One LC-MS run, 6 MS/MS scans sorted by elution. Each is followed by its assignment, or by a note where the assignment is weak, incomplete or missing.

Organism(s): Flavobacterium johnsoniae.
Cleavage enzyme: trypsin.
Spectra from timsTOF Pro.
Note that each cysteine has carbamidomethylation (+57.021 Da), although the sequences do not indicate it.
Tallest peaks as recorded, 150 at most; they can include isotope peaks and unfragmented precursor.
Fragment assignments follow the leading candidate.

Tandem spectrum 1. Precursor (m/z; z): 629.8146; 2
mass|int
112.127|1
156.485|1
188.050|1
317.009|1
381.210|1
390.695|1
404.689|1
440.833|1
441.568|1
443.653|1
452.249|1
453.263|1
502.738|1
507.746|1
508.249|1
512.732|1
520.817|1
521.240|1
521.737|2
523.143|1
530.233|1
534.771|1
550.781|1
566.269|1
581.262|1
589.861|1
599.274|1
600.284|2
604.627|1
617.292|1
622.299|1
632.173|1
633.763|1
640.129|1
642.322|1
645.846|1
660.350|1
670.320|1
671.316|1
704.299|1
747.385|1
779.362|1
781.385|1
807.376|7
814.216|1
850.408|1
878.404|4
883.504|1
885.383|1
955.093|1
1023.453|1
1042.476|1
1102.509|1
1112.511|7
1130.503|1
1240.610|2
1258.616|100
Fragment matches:
y3	381.210
y4	452.249
y6	660.350
y7	747.385
y10	1102.509
b5	599.274
b6	670.320
b7	807.376
b8	878.404
b9(2+)	521.240
b10	1112.511
b5-H2O	581.262
b9-H2O	1023.453
b9-NH3(2+)	512.732
a6	642.322
precursor	1258.616
Top hit: RPEESAHAYAK
Match probability: 0.90
Intensity explained: 87% | Protein match: Ferrochelatase (hemH, A0A1J7BUK0) | Taxon: Flavobacterium johnsoniae | Observed mass: 1257.615 Da

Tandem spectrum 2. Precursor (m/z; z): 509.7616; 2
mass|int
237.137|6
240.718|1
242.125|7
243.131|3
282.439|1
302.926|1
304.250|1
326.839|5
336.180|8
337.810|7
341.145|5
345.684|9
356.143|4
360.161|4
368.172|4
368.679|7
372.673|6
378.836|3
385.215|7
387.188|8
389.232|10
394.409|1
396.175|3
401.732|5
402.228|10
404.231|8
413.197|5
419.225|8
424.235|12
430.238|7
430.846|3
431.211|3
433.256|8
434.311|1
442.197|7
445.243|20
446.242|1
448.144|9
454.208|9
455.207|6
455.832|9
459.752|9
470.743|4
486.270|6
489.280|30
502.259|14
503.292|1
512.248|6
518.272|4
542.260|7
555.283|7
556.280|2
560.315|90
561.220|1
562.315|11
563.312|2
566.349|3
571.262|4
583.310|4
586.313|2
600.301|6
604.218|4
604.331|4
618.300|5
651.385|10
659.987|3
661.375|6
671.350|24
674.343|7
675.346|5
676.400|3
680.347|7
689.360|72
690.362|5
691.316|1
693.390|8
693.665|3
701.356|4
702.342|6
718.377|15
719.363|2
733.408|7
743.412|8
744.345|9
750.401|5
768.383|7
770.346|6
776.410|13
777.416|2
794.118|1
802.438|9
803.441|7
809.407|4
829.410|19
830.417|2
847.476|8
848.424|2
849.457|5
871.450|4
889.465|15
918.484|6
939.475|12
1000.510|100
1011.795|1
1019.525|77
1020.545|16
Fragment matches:
y4	489.280
y5	560.315
y6	689.360
y7	802.438
y7(2+)	401.732
y8	889.465
y8(2+)	445.243
y6-H2O	671.350
y6-H2O(2+)	336.180
y8-H2O	871.450
y6+i	690.362
y7+i	803.441
Top hit: ESLEAGEKR
Match probability: 0.99
Intensity explained: 29% | Protein match: DUF4129 domain-containing protein (SAMN05444388_10631, A0A1M5PS94) | Taxon: Flavobacterium johnsoniae | Observed mass: 1017.509 Da

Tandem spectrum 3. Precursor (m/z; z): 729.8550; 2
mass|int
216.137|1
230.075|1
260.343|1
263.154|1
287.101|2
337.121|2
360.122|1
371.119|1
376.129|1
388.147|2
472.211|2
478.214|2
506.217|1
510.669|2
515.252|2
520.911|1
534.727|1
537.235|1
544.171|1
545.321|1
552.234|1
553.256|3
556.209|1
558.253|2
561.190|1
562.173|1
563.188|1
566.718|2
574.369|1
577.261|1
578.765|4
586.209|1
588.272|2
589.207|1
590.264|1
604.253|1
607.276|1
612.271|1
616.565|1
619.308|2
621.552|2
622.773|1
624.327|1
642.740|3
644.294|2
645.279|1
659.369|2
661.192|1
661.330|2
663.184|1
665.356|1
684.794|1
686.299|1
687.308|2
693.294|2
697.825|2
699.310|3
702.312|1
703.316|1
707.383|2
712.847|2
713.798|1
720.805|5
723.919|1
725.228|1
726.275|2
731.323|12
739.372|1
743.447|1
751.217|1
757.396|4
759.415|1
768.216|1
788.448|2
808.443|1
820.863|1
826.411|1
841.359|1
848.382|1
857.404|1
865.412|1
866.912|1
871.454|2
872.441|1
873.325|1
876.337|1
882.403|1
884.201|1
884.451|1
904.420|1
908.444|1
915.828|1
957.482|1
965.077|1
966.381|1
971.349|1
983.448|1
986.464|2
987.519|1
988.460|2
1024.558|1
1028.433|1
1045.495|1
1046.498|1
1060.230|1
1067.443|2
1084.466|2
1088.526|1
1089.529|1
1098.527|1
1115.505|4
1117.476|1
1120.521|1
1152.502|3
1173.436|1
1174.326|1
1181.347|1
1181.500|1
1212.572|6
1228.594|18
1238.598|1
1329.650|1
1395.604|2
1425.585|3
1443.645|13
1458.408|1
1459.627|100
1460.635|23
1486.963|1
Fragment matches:
y4	545.321
y6	757.396
y7	871.454
y8	986.464
y9	1115.505
y9(2+)	558.253
y10	1228.594
b5	588.272
b6	702.312
b9	1028.433
Top hit: MVIEDNPDNQKR
Match probability: 0.90
Intensity explained: 11% | Protein match: UvrABC system protein A (SAMN05444388_11426, A0A1M5UK94) | Taxon: Flavobacterium johnsoniae | Observed mass: 1457.695 Da

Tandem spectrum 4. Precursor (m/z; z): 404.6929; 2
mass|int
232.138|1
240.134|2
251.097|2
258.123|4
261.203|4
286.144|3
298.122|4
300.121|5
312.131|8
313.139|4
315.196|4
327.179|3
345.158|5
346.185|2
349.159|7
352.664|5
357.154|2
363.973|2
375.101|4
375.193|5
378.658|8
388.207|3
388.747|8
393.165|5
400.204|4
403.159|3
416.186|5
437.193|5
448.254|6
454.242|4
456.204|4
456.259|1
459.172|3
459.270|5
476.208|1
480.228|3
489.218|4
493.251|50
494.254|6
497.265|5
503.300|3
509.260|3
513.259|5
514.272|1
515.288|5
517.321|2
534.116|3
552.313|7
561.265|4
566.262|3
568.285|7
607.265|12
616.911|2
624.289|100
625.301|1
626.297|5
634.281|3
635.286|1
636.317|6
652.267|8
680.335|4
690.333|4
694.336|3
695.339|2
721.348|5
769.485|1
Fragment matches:
y2	232.138
y3	346.185
y4	493.251
y5	624.289
y6	721.348
y5-NH3	607.265
y6-NH3(2+)	352.664
b3-H2O	298.122
y4+i	494.254
Top hit: SPMFNGR
Match probability: 0.99
Intensity explained: 46% | Protein match: tRNA uridine 5-carboxymethylaminomethyl modification enzyme MnmG (mnmG, A5FL86) | Taxon: Flavobacterium johnsoniae | Observed mass: 807.371 Da

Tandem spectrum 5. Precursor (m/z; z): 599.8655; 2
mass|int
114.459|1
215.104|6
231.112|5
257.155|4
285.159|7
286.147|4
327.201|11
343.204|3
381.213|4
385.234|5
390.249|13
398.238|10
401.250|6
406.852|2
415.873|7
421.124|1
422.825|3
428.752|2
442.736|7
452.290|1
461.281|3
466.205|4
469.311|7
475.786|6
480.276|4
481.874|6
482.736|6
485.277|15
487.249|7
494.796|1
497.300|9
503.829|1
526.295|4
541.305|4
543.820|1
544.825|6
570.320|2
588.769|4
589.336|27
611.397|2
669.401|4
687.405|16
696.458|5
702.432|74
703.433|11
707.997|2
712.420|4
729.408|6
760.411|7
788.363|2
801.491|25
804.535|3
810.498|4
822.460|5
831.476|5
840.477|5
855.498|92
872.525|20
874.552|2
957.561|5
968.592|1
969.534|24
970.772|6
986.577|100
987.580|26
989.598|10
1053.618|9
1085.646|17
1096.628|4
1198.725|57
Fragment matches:
y3	390.249
y4	461.281
y5	589.336
y6	702.432
y7	801.491
y7(2+)	401.250
y8	872.525
y9	986.577
y10	1085.646
b3	327.201
b4	398.238
b5	497.300
y6-NH3(2+)	343.204
y8-NH3	855.498
y9-NH3	969.534
y9-NH3(2+)	485.277
b4-NH3	381.213
b5-NH3	480.276
a5	469.311
precursor	1198.725
y6+i	703.433
y9+i	987.580
Top hit: LVNAVIQASKR
Match probability: 0.99
Intensity explained: 73% | Protein match: Glutamyl-tRNA reductase 1 (hemA1, A5FLE3) | Taxon: Flavobacterium johnsoniae | Observed mass: 1197.716 Da

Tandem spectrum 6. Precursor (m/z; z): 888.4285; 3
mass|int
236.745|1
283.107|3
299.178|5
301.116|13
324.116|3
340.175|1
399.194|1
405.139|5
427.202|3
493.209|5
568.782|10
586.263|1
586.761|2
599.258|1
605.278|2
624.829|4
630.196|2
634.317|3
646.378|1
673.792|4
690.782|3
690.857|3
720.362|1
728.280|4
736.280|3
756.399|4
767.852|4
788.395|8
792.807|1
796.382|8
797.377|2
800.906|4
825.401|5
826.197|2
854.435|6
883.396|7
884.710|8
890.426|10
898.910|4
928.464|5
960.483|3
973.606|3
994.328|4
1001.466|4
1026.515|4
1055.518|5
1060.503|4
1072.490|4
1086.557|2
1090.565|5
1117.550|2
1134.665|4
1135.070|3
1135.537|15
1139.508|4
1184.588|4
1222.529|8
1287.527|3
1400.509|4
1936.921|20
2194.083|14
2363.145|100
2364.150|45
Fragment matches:
y6	796.382
y9	1135.537
y10(2+)	624.829
y18	1936.921
y23	2363.145
y23(3+)	788.395
b3	301.116
b11	1072.490
y9-H2O	1117.550
y18-NH3(2+)	960.483
b3-H2O	283.107
y23+i	2364.150
Top hit: DGQPASGNPTFSGAGALPELYTYGHR
Match probability: 0.60
Observed mass: 2662.264 Da